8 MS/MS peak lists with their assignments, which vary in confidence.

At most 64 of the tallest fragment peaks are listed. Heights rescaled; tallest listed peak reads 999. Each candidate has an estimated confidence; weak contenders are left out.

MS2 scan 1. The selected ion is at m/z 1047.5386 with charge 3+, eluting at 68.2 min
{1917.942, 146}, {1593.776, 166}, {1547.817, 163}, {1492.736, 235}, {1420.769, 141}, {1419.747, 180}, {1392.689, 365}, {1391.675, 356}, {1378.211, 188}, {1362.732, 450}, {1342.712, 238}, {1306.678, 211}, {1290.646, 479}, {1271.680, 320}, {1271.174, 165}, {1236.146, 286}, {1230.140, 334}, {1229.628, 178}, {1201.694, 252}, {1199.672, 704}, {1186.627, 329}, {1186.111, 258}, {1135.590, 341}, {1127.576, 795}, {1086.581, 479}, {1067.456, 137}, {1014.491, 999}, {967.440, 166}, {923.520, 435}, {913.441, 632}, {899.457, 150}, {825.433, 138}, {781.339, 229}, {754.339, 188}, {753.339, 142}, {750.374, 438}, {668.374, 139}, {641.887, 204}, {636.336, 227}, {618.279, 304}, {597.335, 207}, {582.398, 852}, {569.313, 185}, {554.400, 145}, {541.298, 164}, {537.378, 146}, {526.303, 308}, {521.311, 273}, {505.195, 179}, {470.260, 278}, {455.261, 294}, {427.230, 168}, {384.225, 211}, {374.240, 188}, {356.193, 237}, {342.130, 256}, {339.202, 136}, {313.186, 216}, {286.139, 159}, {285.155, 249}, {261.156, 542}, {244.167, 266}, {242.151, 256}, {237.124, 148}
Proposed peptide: K(+57.02)LLGLPEDYLYGQTTTYLTYNDFINK
Certainty: possible, 55%
Other possibilities: (+57.02)-KLLGLPEDYLYGQTTTYLTYNDFINK (unlikely, 5%); another sequence or form (possible, 40%)
These differ only in where the modification sits.
Ions assigned for the first candidate:
m/z 261.156: y2
m/z 342.130: internal PED
m/z 374.240: y3
m/z 505.195: internal PEDY
m/z 521.311: y4
m/z 554.400: a5
m/z 582.398: b5
m/z 618.279: internal PEDYL
m/z 636.336: y5
m/z 750.374: y6
m/z 781.339: internal PEDYLY
m/z 913.441: y7
m/z 923.520: b8
m/z 1014.491: y8
m/z 1086.581: b9
m/z 1127.576: y9
m/z 1199.672: b10
m/z 1290.646: y10
m/z 1362.732: b11
m/z 1391.675: y11
m/z 1392.689: y11 iso1
m/z 1419.747: b12
m/z 1492.736: y12
m/z 1547.817: b13
m/z 1593.776: y13

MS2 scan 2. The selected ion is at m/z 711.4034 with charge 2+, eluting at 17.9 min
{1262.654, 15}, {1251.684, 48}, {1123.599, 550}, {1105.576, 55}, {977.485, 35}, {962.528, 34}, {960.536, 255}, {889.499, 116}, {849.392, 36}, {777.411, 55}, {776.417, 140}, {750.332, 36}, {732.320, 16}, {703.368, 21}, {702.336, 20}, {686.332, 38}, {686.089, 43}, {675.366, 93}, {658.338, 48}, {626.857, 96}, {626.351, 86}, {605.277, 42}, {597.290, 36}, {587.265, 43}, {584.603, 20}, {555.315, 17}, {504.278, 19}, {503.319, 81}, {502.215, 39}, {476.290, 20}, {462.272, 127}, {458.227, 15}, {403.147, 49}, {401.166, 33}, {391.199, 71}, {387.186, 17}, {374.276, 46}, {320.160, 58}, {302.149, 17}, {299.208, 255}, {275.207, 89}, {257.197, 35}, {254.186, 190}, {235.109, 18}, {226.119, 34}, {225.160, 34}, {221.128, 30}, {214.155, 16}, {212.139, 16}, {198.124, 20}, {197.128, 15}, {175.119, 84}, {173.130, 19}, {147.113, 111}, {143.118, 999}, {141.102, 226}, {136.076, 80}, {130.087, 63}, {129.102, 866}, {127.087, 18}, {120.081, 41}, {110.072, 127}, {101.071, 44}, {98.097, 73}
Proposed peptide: (+57.02)-LKYALTGDEVKK
Certainty: probable, 90%
PTMs: carbamidomethylation on the N-terminus
Calculated monoisotopic mass: 1420.7926 Da
Error: -0.2 ppm
Ions assigned:
m/z 129.102: y1-H2O
m/z 130.087: y1-NH3
m/z 136.076: immonium Y
m/z 143.118: a1
m/z 147.113: y1
m/z 235.109: internal YA
m/z 257.197: y2-H2O
m/z 275.207: y2
m/z 299.208: b2
m/z 374.276: y3
m/z 387.186: internal LTGD
m/z 401.166: internal GDEV
m/z 403.147: internal TGDE
m/z 462.272: b3
m/z 476.290: internal KYAL
m/z 503.319: y4
m/z 626.351: y11++
m/z 626.857: y11++ iso1
m/z 658.338: y6-NH3
m/z 675.366: y6
m/z 776.417: y7
m/z 889.499: y8
m/z 960.536: y9
m/z 1123.599: y10
m/z 1251.684: y11

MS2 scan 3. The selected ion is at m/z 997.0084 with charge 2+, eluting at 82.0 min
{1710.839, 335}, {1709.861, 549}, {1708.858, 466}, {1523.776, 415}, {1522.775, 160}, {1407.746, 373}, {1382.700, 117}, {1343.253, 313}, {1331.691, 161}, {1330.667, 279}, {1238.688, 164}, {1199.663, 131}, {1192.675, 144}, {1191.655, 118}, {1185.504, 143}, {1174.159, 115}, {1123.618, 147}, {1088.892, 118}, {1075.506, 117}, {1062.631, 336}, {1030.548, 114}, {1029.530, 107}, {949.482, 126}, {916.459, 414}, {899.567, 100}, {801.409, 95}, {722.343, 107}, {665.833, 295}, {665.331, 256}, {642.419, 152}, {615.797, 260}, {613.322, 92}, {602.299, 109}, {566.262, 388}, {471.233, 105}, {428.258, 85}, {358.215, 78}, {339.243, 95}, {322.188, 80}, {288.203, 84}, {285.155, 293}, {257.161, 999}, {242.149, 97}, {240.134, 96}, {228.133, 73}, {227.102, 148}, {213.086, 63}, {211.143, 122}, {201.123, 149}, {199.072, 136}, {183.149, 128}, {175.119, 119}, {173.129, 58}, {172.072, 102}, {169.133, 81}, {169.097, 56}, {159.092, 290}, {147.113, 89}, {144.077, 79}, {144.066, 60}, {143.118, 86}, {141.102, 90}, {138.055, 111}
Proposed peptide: (+57.02)-NIWDSEEYASVLQLLR
Certainty: probable, 85%
Other possibilities: another sequence or form (unlikely, 15%)
PTMs: carbamidomethylation on the N-terminus
Calculated monoisotopic mass: 1991.9953 Da
Error: +3.5 ppm
Protein: Origin recognition complex subunit 3 (ORC3, Q9UBD5)
Location: 446-461
Ions assigned:
m/z 144.077: a1
m/z 159.092: immonium W
m/z 172.072: b1
m/z 175.119: y1
m/z 257.161: a2
m/z 285.155: b2
m/z 288.203: y2
m/z 471.233: b3
m/z 899.567: y8
m/z 1062.631: y9
m/z 1407.746: y12
m/z 1522.775: y13
m/z 1708.858: y14
m/z 1709.861: y14 iso1

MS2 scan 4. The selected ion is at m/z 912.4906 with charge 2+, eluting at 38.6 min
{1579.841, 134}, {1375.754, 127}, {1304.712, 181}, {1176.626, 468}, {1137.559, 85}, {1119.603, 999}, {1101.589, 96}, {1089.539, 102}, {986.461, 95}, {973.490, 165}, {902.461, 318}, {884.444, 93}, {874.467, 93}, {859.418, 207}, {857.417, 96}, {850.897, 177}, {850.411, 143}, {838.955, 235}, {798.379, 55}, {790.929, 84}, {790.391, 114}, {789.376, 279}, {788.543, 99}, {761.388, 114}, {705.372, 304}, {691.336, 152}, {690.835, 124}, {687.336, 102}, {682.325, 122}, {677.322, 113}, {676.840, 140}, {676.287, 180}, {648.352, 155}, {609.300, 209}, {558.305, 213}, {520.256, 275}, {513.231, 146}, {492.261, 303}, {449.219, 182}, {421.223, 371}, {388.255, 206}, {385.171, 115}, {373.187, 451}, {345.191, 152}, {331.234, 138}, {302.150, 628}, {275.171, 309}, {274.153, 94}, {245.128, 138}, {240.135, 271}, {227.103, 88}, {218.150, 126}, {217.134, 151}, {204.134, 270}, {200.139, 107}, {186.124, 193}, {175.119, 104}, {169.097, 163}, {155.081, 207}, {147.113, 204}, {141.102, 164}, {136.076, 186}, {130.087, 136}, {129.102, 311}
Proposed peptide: FPGFAK(+57.02)PGTEQYLLAK
Certainty: likely, 75%
Other possibilities: another sequence or form (unlikely, 25%)
Ions assigned:
m/z 129.102: y1-H2O
m/z 130.087: y1-NH3
m/z 136.076: immonium Y
m/z 147.113: y1
m/z 155.081: internal PG
m/z 200.139: y2-H2O
m/z 217.134: a2
m/z 218.150: y2
m/z 245.128: b2
m/z 274.153: a3
m/z 302.150: b3
m/z 331.234: y3
m/z 373.187: internal PGFA
m/z 385.171: internal PGTE
m/z 421.223: b8-H2O++
m/z 449.219: b4
m/z 492.261: a5
m/z 513.231: internal PGTEQ
m/z 520.256: b5
m/z 558.305: internal PGFAK(+57.02)
m/z 609.300: b11++
m/z 682.325: b12-NH3++
m/z 690.835: b12++
m/z 691.336: b12++ iso1
m/z 705.372: b6
m/z 838.955: y15++
m/z 1089.539: b10
m/z 1101.589: y10-H2O
m/z 1119.603: y10
m/z 1304.712: y11
m/z 1375.754: y12
m/z 1579.841: y14

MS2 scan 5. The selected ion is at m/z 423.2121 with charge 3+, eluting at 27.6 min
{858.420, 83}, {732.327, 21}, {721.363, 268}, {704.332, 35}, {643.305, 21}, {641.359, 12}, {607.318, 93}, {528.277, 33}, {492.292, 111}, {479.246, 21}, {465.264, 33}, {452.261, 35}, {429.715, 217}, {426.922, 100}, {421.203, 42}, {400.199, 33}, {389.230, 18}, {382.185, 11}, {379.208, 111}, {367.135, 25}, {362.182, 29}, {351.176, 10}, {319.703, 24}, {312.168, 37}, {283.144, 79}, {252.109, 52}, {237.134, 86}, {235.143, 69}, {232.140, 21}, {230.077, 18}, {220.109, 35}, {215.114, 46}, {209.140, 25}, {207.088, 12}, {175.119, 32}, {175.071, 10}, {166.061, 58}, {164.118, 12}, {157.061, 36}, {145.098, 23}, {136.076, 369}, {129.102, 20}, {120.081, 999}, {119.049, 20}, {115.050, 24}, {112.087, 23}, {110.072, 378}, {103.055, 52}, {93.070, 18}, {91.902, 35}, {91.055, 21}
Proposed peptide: none found

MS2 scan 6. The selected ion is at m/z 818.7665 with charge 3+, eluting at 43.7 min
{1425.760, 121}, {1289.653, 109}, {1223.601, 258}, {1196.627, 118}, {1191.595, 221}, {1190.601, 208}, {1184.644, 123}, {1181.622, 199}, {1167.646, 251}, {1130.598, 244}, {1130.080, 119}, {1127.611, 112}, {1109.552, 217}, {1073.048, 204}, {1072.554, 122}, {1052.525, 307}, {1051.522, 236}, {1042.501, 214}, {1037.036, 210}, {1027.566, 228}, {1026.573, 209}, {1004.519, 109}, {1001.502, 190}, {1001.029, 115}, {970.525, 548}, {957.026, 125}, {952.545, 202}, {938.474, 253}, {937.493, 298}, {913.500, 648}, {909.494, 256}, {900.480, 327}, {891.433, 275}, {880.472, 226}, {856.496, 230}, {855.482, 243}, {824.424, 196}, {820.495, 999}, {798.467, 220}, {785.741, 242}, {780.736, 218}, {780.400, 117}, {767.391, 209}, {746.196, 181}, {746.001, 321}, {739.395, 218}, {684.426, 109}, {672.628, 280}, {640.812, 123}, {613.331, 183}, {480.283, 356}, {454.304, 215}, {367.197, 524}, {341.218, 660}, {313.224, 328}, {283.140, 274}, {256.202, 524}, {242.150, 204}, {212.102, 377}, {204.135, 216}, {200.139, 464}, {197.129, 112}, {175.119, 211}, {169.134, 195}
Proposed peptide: VPNAC(+57.02)LFTINKEDHTLGNIIK(+57.02)
Certainty: unlikely, 25%
Other possibilities: VPNAC(+57.02)LFTINKEDH(+57.02)TLGNIIK (unlikely, 10%); another sequence or form (likely, 65%)
These differ only in where the modification sits.
Ions assigned for the first candidate:
m/z 169.134: a2
m/z 197.129: b2
m/z 204.135: y1
m/z 785.741: y20+++
m/z 798.467: y7-NH3
m/z 900.480: y15++
m/z 952.545: y8
m/z 957.026: y16++
m/z 1037.036: y17++
m/z 1072.554: y18++
m/z 1073.048: y18++ iso1
m/z 1196.627: y10

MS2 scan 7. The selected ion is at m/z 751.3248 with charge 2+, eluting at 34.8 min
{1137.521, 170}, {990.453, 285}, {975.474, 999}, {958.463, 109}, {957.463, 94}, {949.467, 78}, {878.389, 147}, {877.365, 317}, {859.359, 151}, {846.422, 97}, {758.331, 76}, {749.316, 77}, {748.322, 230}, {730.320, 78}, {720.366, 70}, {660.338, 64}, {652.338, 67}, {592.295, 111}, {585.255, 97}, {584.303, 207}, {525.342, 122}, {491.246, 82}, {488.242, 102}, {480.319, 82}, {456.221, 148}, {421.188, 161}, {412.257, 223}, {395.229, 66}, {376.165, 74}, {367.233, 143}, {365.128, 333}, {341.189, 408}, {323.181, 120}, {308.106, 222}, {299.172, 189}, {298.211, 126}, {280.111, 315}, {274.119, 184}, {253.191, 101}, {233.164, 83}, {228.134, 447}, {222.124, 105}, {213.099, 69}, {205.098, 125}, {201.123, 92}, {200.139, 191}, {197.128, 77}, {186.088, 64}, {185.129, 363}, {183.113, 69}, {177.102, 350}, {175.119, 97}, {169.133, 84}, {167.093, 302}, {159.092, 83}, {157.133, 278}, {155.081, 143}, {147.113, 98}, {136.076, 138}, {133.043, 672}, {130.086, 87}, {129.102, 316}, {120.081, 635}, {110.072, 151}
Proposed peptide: GFC(+57.02)FLEYEDH(+57.02)K
Certainty: likely, 75%
Other possibilities: another sequence or form (unlikely, 25%)
Ions assigned:
m/z 110.072: immonium H
m/z 120.081: immonium F
m/z 129.102: y1-H2O
m/z 130.086: y1-NH3
m/z 133.043: immonium C(cam)
m/z 136.076: immonium Y
m/z 147.113: y1
m/z 177.102: a2
m/z 205.098: b2
m/z 323.181: y2-H2O
m/z 341.189: y2
m/z 365.128: b3
m/z 421.188: internal C(+57.02)FL
m/z 456.221: y3
m/z 585.255: y4
m/z 730.320: y5-H2O
m/z 748.322: y5
m/z 859.359: y6-H2O
m/z 877.365: y6
m/z 990.453: y7
m/z 1137.521: y8

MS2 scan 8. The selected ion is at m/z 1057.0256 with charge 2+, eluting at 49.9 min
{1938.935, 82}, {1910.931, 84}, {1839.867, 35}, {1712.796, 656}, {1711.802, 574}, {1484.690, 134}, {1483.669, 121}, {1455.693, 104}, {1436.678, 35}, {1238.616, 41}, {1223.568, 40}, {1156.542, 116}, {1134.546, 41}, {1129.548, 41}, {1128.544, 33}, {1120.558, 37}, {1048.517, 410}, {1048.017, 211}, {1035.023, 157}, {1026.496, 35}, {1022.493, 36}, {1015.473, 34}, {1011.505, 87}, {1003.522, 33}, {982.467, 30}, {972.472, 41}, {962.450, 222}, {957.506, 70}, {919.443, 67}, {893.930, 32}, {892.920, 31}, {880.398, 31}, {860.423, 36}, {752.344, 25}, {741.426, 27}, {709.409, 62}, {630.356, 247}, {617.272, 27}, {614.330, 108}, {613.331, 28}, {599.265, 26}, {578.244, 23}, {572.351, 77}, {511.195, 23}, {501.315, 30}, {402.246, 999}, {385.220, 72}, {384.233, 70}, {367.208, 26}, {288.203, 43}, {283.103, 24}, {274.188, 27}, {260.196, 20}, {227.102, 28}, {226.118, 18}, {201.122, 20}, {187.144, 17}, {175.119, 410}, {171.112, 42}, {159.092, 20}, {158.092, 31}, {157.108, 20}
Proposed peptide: unknown

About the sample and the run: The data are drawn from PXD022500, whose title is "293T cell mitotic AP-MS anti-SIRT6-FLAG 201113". organism=Homo sapiens. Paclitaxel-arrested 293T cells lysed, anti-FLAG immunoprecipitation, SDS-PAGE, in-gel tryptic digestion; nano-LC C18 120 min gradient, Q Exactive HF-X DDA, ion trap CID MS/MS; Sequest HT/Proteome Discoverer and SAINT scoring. Sample conditions: strain: HEK293T; material: cells; treatment: paclitaxel (mitotic arrest); time: mitosis; medium: DMEM with 10% fetal bovine serum; extract: anti-FLAG immunoprecipitation, in-gel digest. Digested with trypsin. Precursors were fragmented using HCD.